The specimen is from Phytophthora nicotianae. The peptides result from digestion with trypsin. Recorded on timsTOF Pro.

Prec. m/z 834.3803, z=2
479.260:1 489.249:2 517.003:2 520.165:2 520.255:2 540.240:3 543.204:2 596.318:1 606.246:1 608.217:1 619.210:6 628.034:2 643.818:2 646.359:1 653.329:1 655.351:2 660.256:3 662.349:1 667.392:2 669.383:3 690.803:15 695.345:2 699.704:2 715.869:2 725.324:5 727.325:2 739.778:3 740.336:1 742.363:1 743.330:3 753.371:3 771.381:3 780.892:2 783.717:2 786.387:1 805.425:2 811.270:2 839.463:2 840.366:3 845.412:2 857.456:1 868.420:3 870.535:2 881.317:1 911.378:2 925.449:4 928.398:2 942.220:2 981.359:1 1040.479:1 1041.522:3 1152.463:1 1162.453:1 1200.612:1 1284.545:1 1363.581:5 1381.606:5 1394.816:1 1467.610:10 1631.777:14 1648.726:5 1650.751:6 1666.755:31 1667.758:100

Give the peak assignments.
540.240 is y4, 653.329 is y5, 868.420 is y8, 925.449 is y9, 1040.479 is y10, 690.803 is y13++, 1467.610 is y14, 743.330 is b7, 928.398 is b10, 1363.581 is y13-NH3, 725.324 is b7-H2O, 911.378 is b10-NH3, 1667.758 is parent

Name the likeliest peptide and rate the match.
LSSPENDGGASLDSYR
Confidence: confident, 99%

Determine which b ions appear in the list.
b7 and b10.

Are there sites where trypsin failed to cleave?
No.